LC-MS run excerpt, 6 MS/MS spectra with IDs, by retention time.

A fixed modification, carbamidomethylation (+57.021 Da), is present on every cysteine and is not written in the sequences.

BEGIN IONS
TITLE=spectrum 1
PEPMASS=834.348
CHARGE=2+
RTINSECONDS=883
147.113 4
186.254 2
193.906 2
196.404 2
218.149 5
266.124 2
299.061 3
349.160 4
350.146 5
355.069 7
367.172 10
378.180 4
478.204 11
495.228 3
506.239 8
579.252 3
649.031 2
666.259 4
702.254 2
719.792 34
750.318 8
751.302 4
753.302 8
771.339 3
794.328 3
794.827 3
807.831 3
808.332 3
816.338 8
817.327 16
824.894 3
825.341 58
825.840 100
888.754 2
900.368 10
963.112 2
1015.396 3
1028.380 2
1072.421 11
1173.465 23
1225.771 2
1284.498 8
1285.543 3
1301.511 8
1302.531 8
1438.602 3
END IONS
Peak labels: 825.840 [precursor-NH3^2] | 825.341 [precursor-H2O^2] | 719.792 [y(13)^2] | 1173.465 [y(11)] | 478.204 [b(4)-NH3] | 1072.421 [y(10)] | 900.368 [y(8)] | 367.172 [b(3)] | 1301.511 [y(12)] | 1284.498 [y(12)-NH3] | 753.302 [y(7)] | 750.318 [b(7)-H2O] | 506.239 [y(5)] | 218.149 [y(2)] | 350.146 [b(3)-NH3] | 378.180 [y(3)] | 751.302 [b(7)-NH3] | 147.113 [y(1)] | 349.160 [b(3)-H2O] | 495.228 [b(4)] | 579.252 [b(5)-NH3] | 1015.396 [y(9)] | 266.124 [int. HQ]
Best match: QTHQTGDFSCGACAK - 0.99
Source protein: Zinc finger protein 646 (ZNF646, O15015)
Order not fixed by the main ion series: Q1-T2, S9-C10, G11-A12

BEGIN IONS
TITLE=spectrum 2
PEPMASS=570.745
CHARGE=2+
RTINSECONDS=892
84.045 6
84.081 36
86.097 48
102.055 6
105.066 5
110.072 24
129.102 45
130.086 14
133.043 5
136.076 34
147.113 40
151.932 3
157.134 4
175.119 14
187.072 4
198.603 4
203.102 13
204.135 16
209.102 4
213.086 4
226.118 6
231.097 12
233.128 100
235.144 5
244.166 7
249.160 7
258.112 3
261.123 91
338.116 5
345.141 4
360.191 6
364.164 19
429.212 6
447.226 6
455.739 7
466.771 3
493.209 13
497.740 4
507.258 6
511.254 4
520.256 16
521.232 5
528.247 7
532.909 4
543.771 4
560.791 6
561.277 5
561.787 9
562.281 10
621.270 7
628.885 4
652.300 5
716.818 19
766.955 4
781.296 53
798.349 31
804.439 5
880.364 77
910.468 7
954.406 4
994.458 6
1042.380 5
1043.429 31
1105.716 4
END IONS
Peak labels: 233.128 [a(2)] | 261.123 [b(2)] | 880.364 [y(7)] | 781.296 [y(6)] | 129.102 [y(1)-H2O] | 147.113 [y(1)] | 84.081 [imm K-NH3] | 136.076 [imm Y] | 1043.429 [y(8)] | 364.164 [y(3)] | 204.135 [y(2)] | 130.086 [y(1)-NH3] | 493.209 [y(4)] | 621.270 [y(5)] | 102.055 [imm E] | 84.045 [imm E-H2O] | 360.191 [b(3)] | 133.043 [imm C(cam)]
Best match: PYVCQECGK - 0.99
Order not fixed by the main ion series: none

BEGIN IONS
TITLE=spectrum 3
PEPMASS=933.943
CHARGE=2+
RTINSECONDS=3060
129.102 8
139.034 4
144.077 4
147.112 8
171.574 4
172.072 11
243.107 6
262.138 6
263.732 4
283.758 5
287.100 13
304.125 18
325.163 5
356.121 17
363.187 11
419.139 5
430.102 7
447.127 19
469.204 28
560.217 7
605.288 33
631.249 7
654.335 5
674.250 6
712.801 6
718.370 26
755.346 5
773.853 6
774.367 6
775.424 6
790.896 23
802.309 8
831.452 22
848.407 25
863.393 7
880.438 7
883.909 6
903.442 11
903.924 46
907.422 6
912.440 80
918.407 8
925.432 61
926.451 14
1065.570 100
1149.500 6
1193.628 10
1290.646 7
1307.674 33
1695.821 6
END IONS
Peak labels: 1065.570 [y(9)] | 925.432 [precursor-NH3^2] | 1307.674 [y(11)] | 605.288 [y(5)] | 718.370 [y(6)] | 848.407 [y(14)^2] | 790.896 [y(13)^2] | 831.452 [y(7)] | 447.127 [b(3)] | 287.100 [b(2)] | 172.072 [b(1)] | 363.187 [y(3)] | 1193.628 [y(10)] | 129.102 [y(1)-H2O] | 147.112 [y(1)] | 802.309 [b(6)] | 430.102 [b(3)-NH3] | 560.217 [b(4)] | 1290.646 [y(11)-NH3] | 674.250 [b(5)] | 1149.500 [b(9)] | 262.138 [y(2)] | 243.107 [int. NQ] | 1695.821 [y(14)] | 654.335 [y(11)^2] | 419.139 [a(3)] | 144.077 [a(1)]
Best match: [Carbamyl]-QDCINQPHLLNQTDK - 0.99
Source protein: Zinc finger protein Rlf (RLF, Q13129)
Order not fixed by the main ion series: P7-H8, N11-Q12

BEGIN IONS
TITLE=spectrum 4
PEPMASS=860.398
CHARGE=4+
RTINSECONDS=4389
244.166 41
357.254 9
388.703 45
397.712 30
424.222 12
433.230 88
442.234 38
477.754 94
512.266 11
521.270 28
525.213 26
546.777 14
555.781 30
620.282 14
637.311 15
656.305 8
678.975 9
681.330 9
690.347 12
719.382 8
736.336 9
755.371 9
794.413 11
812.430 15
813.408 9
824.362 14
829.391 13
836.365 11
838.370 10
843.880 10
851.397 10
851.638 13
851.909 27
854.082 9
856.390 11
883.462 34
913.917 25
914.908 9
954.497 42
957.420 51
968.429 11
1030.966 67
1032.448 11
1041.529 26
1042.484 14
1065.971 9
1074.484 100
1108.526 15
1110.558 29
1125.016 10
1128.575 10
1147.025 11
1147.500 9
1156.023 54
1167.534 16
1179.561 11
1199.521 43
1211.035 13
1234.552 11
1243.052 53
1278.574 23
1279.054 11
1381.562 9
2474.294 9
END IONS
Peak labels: 1074.484 [y(19)^2] | 477.754 [b(10)^2] | 433.230 [b(9)-H2O^2] | 1030.966 [y(18)^2] | 1156.023 [y(20)^2] | 1243.052 [y(22)^2] | 957.420 [y(17)^2] | 1199.521 [y(21)^2] | 954.497 [b(10)] | 244.166 [y(2)] | 442.234 [b(9)^2] | 883.462 [b(9)] | 397.712 [b(8)-H2O^2] | 555.781 [b(12)-H2O^2] | 1110.558 [b(12)-H2O] | 521.270 [b(11)^2] | 1041.529 [b(11)] | 913.917 [y(16)^2] | 1278.574 [y(23)^2] | 1167.534 [y(21)-CH4SO^2] | 812.430 [b(8)] | 637.311 [b(13)-H2O^2] | 1042.484 [y(19)-CH4SO^2] | 1234.552 [y(22)-NH3^2] | 512.266 [b(11)-H2O^2] | 1147.025 [y(20)-H2O^2] | 794.413 [b(8)-H2O] | 968.429 [y(8)] | 856.390 [y(15)^2] | 1128.575 [b(12)] | 1147.500 [y(20)-NH3^2] | 1065.971 [y(19)-NH3^2] | 681.330 [b(14)-NH3^2] | 357.254 [y(3)]
Best match: RLSPPSSSAASSYSFSDLNSTRGDADM[Oxidation]YDLPK - 0.90
Source protein: Emerin (EMD, P50402)
Order not fixed by the main ion series: R1-S8, L18-D24, A25-D29, P31-K32

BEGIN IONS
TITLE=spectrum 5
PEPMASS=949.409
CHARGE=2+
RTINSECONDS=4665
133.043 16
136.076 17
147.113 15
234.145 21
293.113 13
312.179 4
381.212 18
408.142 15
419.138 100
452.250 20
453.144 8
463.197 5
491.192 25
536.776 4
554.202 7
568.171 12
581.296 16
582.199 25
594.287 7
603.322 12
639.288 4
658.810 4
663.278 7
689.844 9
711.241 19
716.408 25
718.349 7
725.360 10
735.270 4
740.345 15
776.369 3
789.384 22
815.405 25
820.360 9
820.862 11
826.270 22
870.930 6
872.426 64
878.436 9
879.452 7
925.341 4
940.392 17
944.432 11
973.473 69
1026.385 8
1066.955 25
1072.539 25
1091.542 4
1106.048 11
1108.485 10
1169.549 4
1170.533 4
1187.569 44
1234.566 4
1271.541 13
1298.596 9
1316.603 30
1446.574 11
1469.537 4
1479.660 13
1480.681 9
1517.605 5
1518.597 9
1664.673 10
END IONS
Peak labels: 419.138 [b(3)] | 973.473 [y(9)] | 872.426 [y(8)] | 1187.569 [y(11)] | 1316.603 [y(12)] | 1072.539 [y(10)] | 582.199 [b(4)] | 815.405 [y(7)] | 826.270 [b(6)] | 234.145 [y(2)] | 452.250 [y(4)] | 711.241 [b(5)] | 381.212 [y(3)] | 940.392 [precursor-H2O^2] | 136.076 [imm Y] | 133.043 [imm C(cam)] | 581.296 [y(5)] | 740.345 [y(13)^2] | 408.142 [int. YED] | 147.113 [y(1)] | 1479.660 [y(13)] | 293.113 [int. YE] | 568.171 [int. CYED] | 820.862 [y(14)^2 iso1] | 1446.574 [b(12)] | 1664.673 [b(14)] | 820.360 [y(14)^2] | 1298.596 [y(12)-H2O] | 453.144 [int. CYE] | 1026.385 [b(8)] | 718.349 [y(6)] | 594.287 [y(11)^2] | 554.202 [a(4)] | 1517.605 [b(13)] | 658.810 [y(12)^2] | 925.341 [b(7)] | 1169.549 [y(11)-H2O] | 536.776 [y(10)^2] | 1170.533 [y(11)-NH3]
Best match: [Gln->pyro-Glu]-QFCYEDVTGPHEAFSK - 0.99
Source protein: Zinc finger protein with KRAB and SCAN domains 2 (ZKSCAN2, Q63HK3)
Order not fixed by the main ion series: Q1-F2

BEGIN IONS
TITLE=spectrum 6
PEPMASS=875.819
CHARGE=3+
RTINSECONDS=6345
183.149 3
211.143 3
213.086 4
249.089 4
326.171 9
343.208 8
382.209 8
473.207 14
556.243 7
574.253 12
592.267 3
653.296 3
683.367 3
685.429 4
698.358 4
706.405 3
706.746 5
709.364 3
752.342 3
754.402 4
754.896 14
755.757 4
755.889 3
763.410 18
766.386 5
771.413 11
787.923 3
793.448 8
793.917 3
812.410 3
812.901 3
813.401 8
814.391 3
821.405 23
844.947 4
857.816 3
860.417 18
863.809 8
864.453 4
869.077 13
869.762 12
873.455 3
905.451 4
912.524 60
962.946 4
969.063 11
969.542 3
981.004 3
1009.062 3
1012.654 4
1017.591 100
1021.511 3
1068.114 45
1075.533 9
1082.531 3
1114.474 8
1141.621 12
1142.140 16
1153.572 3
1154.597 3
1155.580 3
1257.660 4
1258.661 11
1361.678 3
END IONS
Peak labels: 1017.591 [y(19)^2] | 912.524 [y(17)^2] | 1068.114 [y(20)^2] | 473.207 [b(4)-H2O] | 574.253 [b(5)-H2O] | 969.063 [y(18)^2] | 326.171 [b(3)-H2O] | 213.086 [b(2)-H2O] | 249.089 [int. M[Oxidation]T] | 592.267 [b(5)] | 211.143 [int. PI] | 183.149 [int. PI-CO]
Best match: ETLM[Oxidation]TPIPFARPQDLGPTIAIVTK - 0.90
Source protein: TBC1 domain family member 5 (TBC1D5, Q92609)
Order not fixed by the main ion series: E1-M4, P8-K24

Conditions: Sampled organism(s): Homo sapiens. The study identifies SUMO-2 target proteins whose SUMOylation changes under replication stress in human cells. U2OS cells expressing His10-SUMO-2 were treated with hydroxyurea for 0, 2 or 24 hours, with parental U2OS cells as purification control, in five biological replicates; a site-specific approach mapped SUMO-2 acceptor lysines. Experimental condition: strain: U2OS; treatment: untreated; time: 0 h; extract: His10-SUMO-2 conjugate purification (denaturing). Protein cleavage by trypsin. The data were collected using HCD fragmentation.